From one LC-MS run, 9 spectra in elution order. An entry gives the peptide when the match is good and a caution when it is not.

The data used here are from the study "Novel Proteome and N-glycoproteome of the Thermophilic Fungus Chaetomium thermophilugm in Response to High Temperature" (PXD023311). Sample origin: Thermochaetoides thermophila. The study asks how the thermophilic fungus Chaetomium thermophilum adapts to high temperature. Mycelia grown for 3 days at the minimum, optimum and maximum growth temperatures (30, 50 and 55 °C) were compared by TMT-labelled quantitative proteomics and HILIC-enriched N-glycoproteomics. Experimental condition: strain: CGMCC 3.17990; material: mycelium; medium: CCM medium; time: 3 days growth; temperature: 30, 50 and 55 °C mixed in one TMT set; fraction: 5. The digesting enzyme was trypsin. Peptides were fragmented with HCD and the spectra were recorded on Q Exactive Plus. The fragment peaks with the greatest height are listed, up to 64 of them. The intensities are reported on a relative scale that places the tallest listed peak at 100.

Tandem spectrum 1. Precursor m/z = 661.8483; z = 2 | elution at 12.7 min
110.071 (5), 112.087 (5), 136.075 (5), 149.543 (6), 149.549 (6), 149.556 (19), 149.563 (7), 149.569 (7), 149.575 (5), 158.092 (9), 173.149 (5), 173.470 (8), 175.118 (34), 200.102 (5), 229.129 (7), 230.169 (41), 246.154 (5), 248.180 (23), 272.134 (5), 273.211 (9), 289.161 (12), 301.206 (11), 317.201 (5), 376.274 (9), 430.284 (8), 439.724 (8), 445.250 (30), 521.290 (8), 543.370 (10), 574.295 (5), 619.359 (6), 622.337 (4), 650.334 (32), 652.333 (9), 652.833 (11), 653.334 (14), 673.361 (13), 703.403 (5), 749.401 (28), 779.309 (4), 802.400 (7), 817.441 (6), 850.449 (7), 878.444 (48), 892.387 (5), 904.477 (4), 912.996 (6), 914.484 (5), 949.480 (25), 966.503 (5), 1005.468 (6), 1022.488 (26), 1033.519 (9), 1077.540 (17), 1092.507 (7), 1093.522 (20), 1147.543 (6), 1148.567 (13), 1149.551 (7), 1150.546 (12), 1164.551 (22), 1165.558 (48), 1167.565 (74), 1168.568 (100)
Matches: unassigned

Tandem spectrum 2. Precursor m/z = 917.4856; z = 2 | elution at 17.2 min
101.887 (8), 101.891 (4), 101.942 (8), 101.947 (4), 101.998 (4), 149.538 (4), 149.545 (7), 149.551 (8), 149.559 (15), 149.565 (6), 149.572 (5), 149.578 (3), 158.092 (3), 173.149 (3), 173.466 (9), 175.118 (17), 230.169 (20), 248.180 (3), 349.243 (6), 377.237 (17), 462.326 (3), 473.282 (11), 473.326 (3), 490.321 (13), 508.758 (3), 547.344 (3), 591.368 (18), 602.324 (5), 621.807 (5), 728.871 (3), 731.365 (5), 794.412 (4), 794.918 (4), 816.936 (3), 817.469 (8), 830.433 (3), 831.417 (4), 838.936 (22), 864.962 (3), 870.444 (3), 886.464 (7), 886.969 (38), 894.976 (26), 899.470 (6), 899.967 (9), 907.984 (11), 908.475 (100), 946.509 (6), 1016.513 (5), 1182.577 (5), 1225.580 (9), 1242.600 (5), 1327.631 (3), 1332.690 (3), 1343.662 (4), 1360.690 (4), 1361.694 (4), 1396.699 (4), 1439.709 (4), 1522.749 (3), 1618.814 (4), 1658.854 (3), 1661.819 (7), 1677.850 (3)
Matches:
- (+229.16)-FLTPEEREEVQAR via the M+1 peak (confident, 99%)
Annotated peaks:
158.092: y1-NH3
175.118: y1
230.169: intact tag
349.243: a1
377.237: b1
462.326: a2
473.282: y4
490.321: b2
508.758: y8++
591.368: b3
602.324: y5
621.807: y10++
728.871: y12++
731.365: y6
794.412: b11++
794.918: b11++ isotope
817.469: b5
870.444: y7-NH3
907.984: precursor-H2O++
908.475: precursor-NH3++
946.509: b6
1016.513: y8
1225.580: y10-NH3
1242.600: y10
1332.690: a9
1343.662: y11
1360.690: b9
1361.694: b9 isotope
1439.709: y12-NH3
1658.854: b12

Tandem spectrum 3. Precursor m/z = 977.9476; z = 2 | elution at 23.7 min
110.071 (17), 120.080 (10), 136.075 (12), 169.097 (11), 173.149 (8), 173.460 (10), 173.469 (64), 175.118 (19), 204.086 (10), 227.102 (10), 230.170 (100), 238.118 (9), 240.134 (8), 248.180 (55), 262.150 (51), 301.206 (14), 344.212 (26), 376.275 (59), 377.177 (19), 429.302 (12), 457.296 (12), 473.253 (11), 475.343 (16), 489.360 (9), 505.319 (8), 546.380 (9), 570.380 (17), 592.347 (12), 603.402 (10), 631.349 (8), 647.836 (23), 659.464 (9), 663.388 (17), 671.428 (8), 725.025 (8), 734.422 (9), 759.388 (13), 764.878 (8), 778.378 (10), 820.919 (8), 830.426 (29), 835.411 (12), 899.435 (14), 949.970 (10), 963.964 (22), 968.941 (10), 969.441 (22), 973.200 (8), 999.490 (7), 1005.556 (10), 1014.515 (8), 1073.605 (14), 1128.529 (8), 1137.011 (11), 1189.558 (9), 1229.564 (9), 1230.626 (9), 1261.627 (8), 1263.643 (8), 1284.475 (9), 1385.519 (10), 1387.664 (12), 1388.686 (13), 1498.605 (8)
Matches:
- (+229.16)-NILTC(+57.02)FNNC(+57.02)PN(+0.98)DSR (leaning, 75%)
- (+229.16)-NILTC(+57.02)FN(+0.98)NC(+57.02)PNDSR (doubtful, 10%)
- (+229.16)-NILTC(+57.02)FNN(+0.98)C(+57.02)PNDSR (doubtful, 10%)
Positional isomers that this scan does not fully resolve.
Annotated peaks for the first candidate:
120.080: F immonium
175.118: y1
230.170: intact tag
262.150: y2
344.212: b1
377.177: y3
429.302: a2
457.296: b2
570.380: b3
671.428: b4
968.941: precursor-H2O++
969.441: precursor-NH3++
1284.475: y10
1385.519: y11
1498.605: y12

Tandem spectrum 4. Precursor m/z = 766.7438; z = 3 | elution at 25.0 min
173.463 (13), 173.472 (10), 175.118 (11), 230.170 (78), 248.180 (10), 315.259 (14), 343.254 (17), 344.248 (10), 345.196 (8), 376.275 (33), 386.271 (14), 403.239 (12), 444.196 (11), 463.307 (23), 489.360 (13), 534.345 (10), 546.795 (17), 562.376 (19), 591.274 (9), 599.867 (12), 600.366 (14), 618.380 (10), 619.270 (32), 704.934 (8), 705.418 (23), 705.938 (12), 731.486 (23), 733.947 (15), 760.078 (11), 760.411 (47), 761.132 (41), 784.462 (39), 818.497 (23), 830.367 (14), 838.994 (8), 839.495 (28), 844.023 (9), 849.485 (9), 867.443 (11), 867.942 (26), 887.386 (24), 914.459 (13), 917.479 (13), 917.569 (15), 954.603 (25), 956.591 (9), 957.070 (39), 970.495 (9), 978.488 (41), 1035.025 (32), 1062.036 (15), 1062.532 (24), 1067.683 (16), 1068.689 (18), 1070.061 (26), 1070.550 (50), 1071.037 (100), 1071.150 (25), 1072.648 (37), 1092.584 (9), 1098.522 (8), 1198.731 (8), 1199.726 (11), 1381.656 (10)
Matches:
- (+229.16)-IGAFSIVC(+57.02)ESAEE(+57.02)SK(+229.16)R (tentative, 60%)
- (+229.16)-IGAFSIVC(+57.02)ESAE(+57.02)ESK(+229.16)R (doubtful, 15%)
Positional isomers that this scan does not fully resolve.
Annotated peaks for the first candidate:
175.118: y1
230.170: intact tag
315.259: a1
343.254: b1
403.239: y4++
546.795: y7++
600.366: b4-H2O
618.380: b4
705.418: b5
818.497: b6
914.459: y13++
917.479: y5-NH3
917.569: b7
978.488: y15++
1092.584: y7
1381.656: y9

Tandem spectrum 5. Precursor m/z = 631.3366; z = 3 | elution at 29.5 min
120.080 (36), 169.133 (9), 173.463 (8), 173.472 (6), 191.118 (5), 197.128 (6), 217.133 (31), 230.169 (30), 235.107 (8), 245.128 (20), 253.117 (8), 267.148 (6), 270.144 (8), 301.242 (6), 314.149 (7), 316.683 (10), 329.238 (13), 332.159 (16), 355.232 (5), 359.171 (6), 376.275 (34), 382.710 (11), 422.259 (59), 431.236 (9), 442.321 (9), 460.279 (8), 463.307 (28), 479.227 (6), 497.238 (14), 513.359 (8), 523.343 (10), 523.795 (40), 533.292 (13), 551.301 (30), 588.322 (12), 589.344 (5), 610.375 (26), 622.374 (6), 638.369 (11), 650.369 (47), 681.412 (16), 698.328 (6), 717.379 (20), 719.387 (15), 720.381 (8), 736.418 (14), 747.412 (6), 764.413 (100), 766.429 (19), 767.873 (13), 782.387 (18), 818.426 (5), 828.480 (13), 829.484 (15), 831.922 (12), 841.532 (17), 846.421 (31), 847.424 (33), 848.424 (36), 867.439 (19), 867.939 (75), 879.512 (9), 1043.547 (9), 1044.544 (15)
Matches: none found

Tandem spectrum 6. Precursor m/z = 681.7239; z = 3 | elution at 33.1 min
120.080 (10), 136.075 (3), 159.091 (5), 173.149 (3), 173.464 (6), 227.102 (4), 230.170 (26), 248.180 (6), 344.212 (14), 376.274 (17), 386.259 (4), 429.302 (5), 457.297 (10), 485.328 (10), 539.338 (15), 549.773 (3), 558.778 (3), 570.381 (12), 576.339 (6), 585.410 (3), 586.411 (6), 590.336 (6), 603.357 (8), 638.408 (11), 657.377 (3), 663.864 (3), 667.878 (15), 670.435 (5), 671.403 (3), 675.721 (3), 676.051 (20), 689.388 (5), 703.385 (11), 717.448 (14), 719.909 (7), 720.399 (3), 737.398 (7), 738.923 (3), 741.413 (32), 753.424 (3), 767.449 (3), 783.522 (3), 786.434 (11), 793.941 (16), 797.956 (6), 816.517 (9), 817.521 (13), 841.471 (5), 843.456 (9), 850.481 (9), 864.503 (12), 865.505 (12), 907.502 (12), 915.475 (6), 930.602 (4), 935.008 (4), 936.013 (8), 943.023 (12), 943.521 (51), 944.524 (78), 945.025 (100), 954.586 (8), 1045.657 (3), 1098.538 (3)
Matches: no confident match

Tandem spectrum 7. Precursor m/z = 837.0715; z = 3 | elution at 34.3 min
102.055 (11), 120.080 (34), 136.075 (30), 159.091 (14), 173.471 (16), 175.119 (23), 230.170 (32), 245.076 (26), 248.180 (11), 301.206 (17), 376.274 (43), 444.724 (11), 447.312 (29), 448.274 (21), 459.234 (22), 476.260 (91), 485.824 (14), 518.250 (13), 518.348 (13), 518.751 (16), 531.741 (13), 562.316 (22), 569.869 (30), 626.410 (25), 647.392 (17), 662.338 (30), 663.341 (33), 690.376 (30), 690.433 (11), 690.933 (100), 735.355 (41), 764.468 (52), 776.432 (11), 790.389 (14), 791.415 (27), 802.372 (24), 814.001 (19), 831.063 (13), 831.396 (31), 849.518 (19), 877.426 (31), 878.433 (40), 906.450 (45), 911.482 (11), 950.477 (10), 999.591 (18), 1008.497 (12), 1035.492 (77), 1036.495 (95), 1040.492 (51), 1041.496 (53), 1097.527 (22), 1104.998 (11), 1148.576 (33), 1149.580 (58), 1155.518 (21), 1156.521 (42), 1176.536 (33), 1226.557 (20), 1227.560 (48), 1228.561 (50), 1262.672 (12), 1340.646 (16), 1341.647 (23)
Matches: no peptide assigned

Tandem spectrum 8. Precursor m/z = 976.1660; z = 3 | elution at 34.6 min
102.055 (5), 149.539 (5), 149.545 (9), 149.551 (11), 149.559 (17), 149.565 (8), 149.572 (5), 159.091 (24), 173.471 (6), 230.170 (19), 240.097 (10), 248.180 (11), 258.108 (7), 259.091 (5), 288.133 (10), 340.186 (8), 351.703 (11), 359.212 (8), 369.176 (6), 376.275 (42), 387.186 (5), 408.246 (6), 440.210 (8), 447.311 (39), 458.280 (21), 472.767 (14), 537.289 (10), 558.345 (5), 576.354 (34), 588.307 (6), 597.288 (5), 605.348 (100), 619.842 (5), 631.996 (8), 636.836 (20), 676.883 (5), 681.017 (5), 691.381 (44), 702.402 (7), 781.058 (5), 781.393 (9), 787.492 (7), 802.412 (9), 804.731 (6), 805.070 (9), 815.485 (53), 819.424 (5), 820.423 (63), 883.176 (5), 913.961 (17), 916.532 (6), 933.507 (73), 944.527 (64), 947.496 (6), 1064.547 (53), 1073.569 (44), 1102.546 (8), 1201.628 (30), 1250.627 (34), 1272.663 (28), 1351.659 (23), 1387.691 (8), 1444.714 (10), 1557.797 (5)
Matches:
- (+229.16)-EVFPLEEQAN(+0.98)GLTWM(+15.99)LEDEAK(+229.16) via the M+2 peak (leaning, 65%)
- (+229.16)-EVFPLEEQANGLTW(+15.99)MLEDEAK(+229.16) via the M+3 peak (doubtful, 20%)
Annotated peaks for the first candidate:
102.055: E immonium
159.091: W immonium
230.170: intact tag
240.097: internal-EQ-H2O
258.108: internal-EQ
259.091: internal-EE
288.133: internal-TW
340.186: internal-PLE
359.212: b1
376.275: y1
387.186: internal-N(+0.98)GLT
447.311: y2
458.280: b2
558.345: y3-H2O
576.354: y3
597.288: internal-PLEEQ
605.348: b3
691.381: y4
702.402: b4
787.492: a5
802.412: y5-H2O
815.485: b5
820.423: y5
916.532: a6
933.507: y6
944.527: b6
1073.569: b7
1201.628: b8
1272.663: b9
1387.691: b10
1444.714: b11
1557.797: b12

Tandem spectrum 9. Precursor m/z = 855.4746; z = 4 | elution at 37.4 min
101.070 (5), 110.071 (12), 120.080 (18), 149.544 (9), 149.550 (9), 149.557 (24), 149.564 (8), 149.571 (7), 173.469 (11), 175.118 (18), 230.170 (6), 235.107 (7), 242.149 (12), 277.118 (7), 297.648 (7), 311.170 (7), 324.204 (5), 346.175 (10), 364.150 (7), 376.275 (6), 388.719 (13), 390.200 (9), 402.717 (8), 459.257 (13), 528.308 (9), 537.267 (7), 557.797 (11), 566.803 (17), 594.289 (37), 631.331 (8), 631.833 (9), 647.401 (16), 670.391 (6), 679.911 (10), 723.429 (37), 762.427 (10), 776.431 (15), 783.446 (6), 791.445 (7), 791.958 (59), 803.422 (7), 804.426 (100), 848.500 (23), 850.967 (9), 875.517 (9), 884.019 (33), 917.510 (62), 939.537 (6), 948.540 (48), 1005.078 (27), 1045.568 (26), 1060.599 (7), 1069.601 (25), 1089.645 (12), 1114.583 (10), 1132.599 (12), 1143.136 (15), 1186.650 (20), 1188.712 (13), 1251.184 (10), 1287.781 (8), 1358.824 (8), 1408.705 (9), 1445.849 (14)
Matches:
- (+229.16)-C(+57.02)FGPILQSFEIEALHSAVVTILDK(+229.16)DR via the M+2 peak (confident, 99%)
Annotated peaks:
101.070: Q immonium
110.071: H immonium
120.080: F immonium
175.118: y1
230.170: intact tag
235.107: internal-SF
242.149: internal-LQ
277.118: internal-FE
324.204: y3++
364.150: internal-SFE
390.200: b1
528.308: y12+++
537.267: b2
594.289: b3
647.401: y3
670.391: y16+++
679.911: y10++
723.429: y11++
762.427: y4
776.431: a5
783.446: y12-NH3++
791.958: y12++
804.426: b5
848.500: y13++
875.517: y5
884.019: y14++
917.510: b6
939.537: y15-H2O++
948.540: y15++
1005.078: y16++
1045.568: b7
1060.599: y17-H2O++
1069.601: y17++
1089.645: y7
1114.583: b8-H2O
1132.599: b8
1143.136: y18++
1186.650: y19++
1188.712: y8
1287.781: y9
1358.824: y10
1408.705: b10
1445.849: y11